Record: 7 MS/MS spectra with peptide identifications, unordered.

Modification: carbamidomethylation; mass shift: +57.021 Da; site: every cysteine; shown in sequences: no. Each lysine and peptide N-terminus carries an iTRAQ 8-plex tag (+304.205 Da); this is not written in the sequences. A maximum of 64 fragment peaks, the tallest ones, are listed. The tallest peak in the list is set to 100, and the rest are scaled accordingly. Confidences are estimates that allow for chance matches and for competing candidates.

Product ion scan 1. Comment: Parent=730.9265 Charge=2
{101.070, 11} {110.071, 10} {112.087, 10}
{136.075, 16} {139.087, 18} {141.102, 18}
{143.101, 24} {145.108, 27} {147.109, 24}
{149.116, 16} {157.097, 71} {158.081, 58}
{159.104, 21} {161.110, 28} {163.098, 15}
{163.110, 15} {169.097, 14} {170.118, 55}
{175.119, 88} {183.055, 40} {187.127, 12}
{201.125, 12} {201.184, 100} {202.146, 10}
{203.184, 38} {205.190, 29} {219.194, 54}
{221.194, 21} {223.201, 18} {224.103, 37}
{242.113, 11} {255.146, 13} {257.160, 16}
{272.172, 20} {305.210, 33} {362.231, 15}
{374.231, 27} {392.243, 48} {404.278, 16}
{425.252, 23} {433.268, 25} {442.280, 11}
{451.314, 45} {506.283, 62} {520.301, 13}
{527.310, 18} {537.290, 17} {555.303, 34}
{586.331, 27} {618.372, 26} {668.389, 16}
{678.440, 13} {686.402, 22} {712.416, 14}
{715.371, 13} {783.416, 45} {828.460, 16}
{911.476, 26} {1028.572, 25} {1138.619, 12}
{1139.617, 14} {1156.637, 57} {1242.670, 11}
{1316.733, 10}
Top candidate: QSIIEGSPAVR (prob. 0.99)
Mass error: +5.7 ppm
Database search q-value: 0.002
From protein: DUF547 domain-containing protein (PTTT1_LOCUS46932, A0A8J9SVM1)
Fragment annotation:
m/z 175.119: y1
m/z 506.283: y10-NH3 2+
m/z 305.210: whole tag
m/z 586.331: y6
m/z 1028.572: y10
m/z 433.268: b1
m/z 425.252: y4-NH3
m/z 257.160: y2-NH3
m/z 828.460: y8
m/z 520.301: b2
m/z 715.371: y7
m/z 442.280: y4
m/z 101.070: imm(Q)
m/z 112.087: imm(R-NH3)

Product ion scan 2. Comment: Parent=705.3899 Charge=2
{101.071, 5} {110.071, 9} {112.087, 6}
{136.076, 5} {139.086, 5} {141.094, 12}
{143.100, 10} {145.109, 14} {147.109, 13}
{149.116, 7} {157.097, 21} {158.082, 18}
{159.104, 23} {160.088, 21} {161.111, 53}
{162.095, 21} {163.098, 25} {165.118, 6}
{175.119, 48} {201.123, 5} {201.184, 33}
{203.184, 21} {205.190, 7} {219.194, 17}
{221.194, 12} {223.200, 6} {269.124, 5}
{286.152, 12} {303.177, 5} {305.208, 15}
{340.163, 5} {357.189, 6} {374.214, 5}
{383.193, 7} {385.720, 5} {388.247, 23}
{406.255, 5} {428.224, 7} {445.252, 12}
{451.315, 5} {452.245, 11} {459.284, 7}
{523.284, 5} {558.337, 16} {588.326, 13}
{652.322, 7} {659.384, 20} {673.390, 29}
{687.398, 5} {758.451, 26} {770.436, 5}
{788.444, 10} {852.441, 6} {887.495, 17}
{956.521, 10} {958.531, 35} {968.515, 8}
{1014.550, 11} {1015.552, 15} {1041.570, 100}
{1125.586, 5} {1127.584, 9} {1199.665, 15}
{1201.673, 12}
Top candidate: M(ox)AEVTIAAQR (prob. 0.99)
Mass error: +0.1 ppm
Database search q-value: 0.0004
From protein: Coatomer subunit beta (COPbeta, B7FZV8)
Fragment annotation:
m/z 175.119: y1
m/z 958.531: y9
m/z 673.390: precursor-CH4SO 2+
m/z 758.451: y7
m/z 659.384: y6
m/z 887.495: y8
m/z 558.337: y5
m/z 588.326: b3-CH4SO
m/z 286.152: y2-NH3
m/z 445.252: y4
m/z 452.245: b1
m/z 788.444: b5-CH4SO
m/z 459.284: b2-CH4SO
m/z 652.322: b3
m/z 428.224: y4-NH3
m/z 852.441: b5
m/z 112.087: imm(R-NH3)
m/z 357.189: y3-NH3
m/z 374.214: y3
m/z 687.398: b4-CH4SO
m/z 303.177: y2
m/z 101.071: imm(Q)
m/z 523.284: b2

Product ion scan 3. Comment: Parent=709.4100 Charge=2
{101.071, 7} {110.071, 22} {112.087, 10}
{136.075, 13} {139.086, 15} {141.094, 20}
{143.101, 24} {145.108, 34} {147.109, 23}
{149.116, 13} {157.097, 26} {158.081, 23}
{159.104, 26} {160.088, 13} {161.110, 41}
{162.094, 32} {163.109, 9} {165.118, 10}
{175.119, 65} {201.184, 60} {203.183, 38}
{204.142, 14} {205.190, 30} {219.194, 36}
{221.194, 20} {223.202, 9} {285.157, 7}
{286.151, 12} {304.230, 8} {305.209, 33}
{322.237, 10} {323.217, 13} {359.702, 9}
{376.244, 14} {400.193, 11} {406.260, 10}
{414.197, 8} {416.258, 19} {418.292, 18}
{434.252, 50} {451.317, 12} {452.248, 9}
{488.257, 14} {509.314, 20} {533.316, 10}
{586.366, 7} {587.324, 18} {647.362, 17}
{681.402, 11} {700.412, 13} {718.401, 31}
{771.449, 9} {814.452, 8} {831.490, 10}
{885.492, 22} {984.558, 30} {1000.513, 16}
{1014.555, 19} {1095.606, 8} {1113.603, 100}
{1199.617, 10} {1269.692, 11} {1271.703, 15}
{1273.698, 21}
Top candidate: EVNAIVANQR (prob. 0.99)
Mass error: +4.4 ppm
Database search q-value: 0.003
From protein: CRAL-TRIO domain-containing protein (PTTT1_LOCUS30838, A0A8J9X4X9)
Fragment annotation:
m/z 175.119: y1
m/z 434.252: b1
m/z 718.401: b4
m/z 984.558: y9
m/z 885.492: y8
m/z 587.324: y5
m/z 647.362: b3
m/z 488.257: y4
m/z 700.412: y6
m/z 286.151: y2-NH3
m/z 400.193: y3-NH3
m/z 831.490: b5
m/z 406.260: a1
m/z 112.087: imm(R-NH3)
m/z 533.316: b2
m/z 771.449: y7
m/z 814.452: b5-NH3
m/z 101.071: imm(Q)
m/z 285.157: internal VNA

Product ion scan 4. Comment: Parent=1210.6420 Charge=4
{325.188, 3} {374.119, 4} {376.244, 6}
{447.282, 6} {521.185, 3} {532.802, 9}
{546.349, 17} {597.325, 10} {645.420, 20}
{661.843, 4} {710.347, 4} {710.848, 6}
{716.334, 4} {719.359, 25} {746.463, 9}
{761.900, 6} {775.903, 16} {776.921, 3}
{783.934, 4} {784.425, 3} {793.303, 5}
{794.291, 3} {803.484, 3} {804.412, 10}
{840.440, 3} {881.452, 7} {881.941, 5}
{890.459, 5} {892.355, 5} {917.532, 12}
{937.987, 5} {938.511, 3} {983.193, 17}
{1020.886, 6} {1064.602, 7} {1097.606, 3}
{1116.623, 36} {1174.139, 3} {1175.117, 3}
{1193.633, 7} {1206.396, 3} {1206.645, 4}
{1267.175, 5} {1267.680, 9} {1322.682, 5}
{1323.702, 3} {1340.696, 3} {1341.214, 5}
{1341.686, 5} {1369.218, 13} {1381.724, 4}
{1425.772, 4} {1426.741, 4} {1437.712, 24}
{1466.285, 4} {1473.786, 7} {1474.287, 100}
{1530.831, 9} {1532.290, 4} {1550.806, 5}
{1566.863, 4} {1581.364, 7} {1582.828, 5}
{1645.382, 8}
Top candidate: AAVVTGNFEEDIGATLPLGFWDPLGLVADGNQEKFDRLR (prob. 0.99)
Mass error: -2.1 ppm
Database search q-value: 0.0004
From protein: Uncharacterized protein (PTTT1_LOCUS19954, A0A8J9SUV6)
Fragment annotation:
m/z 1474.287: y23 2+
m/z 1116.623: y17 2+
m/z 1437.712: b11
m/z 645.420: b4
m/z 546.349: b3
m/z 983.193: y23 3+
m/z 1369.218: y21 2+
m/z 917.532: b7
m/z 1530.831: y24 2+
m/z 746.463: b5
m/z 1267.680: y19 2+ isotope
m/z 1645.382: y27 2+
m/z 1064.602: b8
m/z 1193.633: b9
m/z 1581.364: y25 2+
m/z 376.244: b1
m/z 447.282: b2
m/z 1020.886: y24 3+
m/z 1550.806: b12
m/z 1322.682: b10
m/z 1267.175: y19 2+
m/z 716.334: internal PLGFWD
m/z 783.934: y10 2+
m/z 1566.863: y10
m/z 1425.772: y22 2+
m/z 374.119: internal EED
m/z 1206.645: precursor-NH3 4+ isotope
m/z 1174.139: y18 2+
m/z 1340.696: y20 2+
m/z 521.185: internal FEED
m/z 803.484: b6
m/z 1206.396: precursor-NH3 4+

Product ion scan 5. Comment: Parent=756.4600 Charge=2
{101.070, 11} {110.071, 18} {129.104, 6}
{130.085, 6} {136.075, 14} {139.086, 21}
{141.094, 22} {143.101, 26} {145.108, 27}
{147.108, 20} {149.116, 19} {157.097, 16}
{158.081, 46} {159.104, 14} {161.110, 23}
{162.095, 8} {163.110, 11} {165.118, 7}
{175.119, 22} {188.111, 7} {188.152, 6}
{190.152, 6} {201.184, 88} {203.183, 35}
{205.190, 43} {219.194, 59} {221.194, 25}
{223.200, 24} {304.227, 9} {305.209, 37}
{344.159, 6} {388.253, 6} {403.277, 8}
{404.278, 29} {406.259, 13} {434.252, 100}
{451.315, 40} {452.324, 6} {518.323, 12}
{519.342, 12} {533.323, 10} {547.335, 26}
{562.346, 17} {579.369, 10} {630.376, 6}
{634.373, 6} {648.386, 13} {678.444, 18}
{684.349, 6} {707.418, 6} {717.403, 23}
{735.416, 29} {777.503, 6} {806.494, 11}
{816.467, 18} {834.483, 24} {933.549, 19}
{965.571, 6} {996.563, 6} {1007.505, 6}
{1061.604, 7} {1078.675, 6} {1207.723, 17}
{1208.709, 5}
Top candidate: ELTSVVQK (prob. 0.99)
Mass error: -8.3 ppm
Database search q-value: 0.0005
From protein: 40S ribosomal protein S3 (PTTT1_LOCUS48899, A0A8J9X6S6)
Fragment annotation:
m/z 434.252: b1
m/z 451.315: y1
m/z 305.209: whole tag
m/z 735.416: b4
m/z 547.335: b2
m/z 834.483: b5
m/z 717.403: b4-H2O
m/z 933.549: b6
m/z 816.467: b5-H2O
m/z 678.444: y3
m/z 562.346: y2-NH3
m/z 648.386: b3
m/z 406.259: a1
m/z 519.342: a2
m/z 101.070: imm(Q)
m/z 579.369: y2
m/z 1061.604: b7
m/z 707.418: a4
m/z 965.571: y6
m/z 630.376: b3-H2O
m/z 777.503: y4
m/z 1078.675: y7

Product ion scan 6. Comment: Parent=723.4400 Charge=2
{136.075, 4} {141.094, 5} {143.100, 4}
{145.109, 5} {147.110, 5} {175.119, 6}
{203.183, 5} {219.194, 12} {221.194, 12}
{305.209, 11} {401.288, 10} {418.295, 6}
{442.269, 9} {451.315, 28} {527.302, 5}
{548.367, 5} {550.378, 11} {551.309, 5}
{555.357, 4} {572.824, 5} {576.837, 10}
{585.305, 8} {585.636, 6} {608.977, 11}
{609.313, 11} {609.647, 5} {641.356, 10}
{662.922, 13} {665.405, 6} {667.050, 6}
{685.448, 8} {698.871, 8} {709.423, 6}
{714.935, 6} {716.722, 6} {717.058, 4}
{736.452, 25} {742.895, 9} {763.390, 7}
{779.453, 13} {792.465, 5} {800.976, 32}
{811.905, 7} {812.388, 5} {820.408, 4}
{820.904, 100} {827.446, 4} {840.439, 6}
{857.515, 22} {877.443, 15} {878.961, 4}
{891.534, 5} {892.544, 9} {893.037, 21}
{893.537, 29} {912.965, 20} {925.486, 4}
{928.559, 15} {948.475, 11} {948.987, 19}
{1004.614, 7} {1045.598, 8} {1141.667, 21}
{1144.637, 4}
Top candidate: HLVIYDLLR (prob. 0.90)
Mass error: -3.8 ppm
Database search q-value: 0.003
From protein: Protein translocase subunit SecA (secA, A0T0G5)
Fragment annotation:
m/z 401.288: y3
m/z 442.269: b1
m/z 1045.598: b6
m/z 1004.614: y8
m/z 714.935: precursor-NH3 2+
m/z 175.119: y1
m/z 792.465: y6
m/z 891.534: y7
m/z 555.357: b2
m/z 136.075: imm(Y)

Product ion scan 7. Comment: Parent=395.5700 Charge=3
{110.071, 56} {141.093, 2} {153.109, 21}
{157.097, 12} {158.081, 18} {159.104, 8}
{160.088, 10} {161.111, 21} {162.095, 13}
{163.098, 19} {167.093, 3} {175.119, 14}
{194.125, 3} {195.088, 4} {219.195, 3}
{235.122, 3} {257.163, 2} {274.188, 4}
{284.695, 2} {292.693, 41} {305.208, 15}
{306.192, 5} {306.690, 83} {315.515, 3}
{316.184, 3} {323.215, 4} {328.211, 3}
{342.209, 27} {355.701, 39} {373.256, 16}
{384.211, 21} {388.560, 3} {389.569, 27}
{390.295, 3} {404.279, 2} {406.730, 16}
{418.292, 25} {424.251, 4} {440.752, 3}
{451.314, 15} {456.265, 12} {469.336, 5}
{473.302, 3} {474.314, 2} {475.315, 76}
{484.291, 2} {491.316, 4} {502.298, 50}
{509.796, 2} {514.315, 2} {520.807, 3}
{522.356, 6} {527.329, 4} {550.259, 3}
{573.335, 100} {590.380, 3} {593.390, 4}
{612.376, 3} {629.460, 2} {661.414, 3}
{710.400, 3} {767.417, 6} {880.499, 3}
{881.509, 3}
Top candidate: LGHAEVVR (prob. 0.99)
Mass error: -8.3 ppm
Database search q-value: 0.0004
From protein: Peptide-methionine (S)-S-oxide reductase (PTTT1_LOCUS28161, A0A8J9SB73)
Fragment annotation:
m/z 573.335: y5
m/z 306.690: b3 2+
m/z 475.315: b2
m/z 110.071: imm(H)
m/z 502.298: y4
m/z 355.701: y6 2+
m/z 389.569: precursor-H2O 3+
m/z 342.209: b4 2+
m/z 418.292: b1
m/z 384.211: y7 2+
m/z 373.256: y3
m/z 406.730: b5 2+
m/z 175.119: y1
m/z 456.265: b6 2+
m/z 767.417: y7
m/z 274.188: y2
m/z 195.088: internal GH
m/z 710.400: y6
m/z 167.093: internal GH-CO
m/z 390.295: a1
m/z 612.376: b3
m/z 484.291: y4-H2O
m/z 257.163: y2-NH3

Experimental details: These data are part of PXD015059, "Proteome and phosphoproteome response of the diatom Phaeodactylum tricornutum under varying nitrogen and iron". The sample was taken from Phaeodactylum tricornutum. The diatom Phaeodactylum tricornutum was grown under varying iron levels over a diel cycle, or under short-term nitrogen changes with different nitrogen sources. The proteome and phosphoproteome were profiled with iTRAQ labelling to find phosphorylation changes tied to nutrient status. The proteins were cleaved with trypsin. Source instrument: LTQ Orbitrap Velos.